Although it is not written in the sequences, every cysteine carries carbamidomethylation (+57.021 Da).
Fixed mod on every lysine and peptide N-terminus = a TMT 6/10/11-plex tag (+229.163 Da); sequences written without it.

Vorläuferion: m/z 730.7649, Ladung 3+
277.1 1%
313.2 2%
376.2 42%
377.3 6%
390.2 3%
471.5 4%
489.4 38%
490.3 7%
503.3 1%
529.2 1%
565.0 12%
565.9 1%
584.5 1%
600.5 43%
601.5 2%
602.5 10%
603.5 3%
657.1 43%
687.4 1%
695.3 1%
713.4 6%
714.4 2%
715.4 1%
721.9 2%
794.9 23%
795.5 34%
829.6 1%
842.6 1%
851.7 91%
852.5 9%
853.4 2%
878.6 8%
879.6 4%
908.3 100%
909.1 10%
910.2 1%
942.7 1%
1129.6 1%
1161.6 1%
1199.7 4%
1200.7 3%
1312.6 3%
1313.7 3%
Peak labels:
- 376.2: y1 +K
- 489.4: y2 +I
- 602.5: y3 +L
- 878.6: y5 +FE
- 565.0: b9 2+
- 1199.7: b10 +A
- 600.5: b10 2+
- 1312.6: b11 +L
- 657.1: b11 2+
- 851.7: b14 2+ +FEL
- 908.3: b15 2+ +I
- 713.4: y4-H2O
- 794.9: b13 2+ or y12 2+
- 377.3: y1 isotope
- 490.3: y2 isotope
- 603.5: y3 isotope
- 714.4: y4-H2O isotope
- 879.6: y5 isotope
- 1200.7: b10 isotope
- 1313.7: b11 isotope
Peptide matches:
#1 TAEALNLDAALFELIK - very high
Molecular formula: C95[13C]8H170N20[15N]2O29 | Cleavages seen: 6 of 15 | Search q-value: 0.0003 | Organism: Homo sapiens | Observed mass: 2189.273 Da | Order not fixed by the main ion series: T1-A9, F12-E13

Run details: Origin (species): Homo sapiens. Recorded for this sample: fraction: 17. Protein digestion was performed with trypsin. Acquisition details: instrument Orbitrap Fusion Lumos, fragmentation CID. MS2 resolution: low (0.5 m/z tolerance).